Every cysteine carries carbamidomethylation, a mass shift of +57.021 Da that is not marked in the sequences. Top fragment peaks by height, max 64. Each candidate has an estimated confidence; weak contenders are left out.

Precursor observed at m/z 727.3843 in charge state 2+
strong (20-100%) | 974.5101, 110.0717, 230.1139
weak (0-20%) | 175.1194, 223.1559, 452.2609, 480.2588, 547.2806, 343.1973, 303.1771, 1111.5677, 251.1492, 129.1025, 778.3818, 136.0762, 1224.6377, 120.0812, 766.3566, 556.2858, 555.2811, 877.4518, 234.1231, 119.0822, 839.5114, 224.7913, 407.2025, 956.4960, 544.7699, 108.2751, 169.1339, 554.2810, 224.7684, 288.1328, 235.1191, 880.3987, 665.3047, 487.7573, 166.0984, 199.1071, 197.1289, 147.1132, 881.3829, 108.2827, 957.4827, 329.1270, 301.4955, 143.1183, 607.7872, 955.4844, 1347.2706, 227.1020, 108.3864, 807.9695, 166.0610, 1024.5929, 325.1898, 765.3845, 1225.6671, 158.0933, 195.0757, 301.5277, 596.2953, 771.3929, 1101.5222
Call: TQLHPVLNMSSAR
Chance of being right: 0.99
Close rivals: nothing close
PTMs: none
Molecular formula: C61H104N20O19S
Theoretical neutral mass: 1452.7507 Da
Precursor error: +2.3 ppm
Bond coverage: 8 of 12
Neutral mass: 1452.754 Da
Peak identities: 175.1194 (y1); 665.3047 (y6); 778.3818 (y7); 877.4518 (y8); 974.5101 (y9); 487.7573 (y9²⁺); 1111.5677 (y10); 556.2858 (y10²⁺); 1224.6377 (y11); 230.1139 (b2); 343.1973 (b3); 480.2588 (b4); 452.2609 (b8²⁺); 158.0933 (y1-NH3); 956.4960 (y9-H2O); 957.4827 (y9-NH3); 547.2806 (y10-H2O²⁺); 325.1898 (b3-H2O); 596.2953 (b11-NH3²⁺); 169.1339 (int. PV-CO); 197.1289 (int. PV); 223.1559 (int. LH-CO); 235.1191 (int. HP); 251.1492 (int. LH); 110.0717 (imm H)

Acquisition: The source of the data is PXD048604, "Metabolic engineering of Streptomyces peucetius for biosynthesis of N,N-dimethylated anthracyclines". The sample was sourced from Streptomyces peucetius subsp. caesius. Digest: trypsin. Fragment spectra were generated by HCD and measured on Q Exactive HF.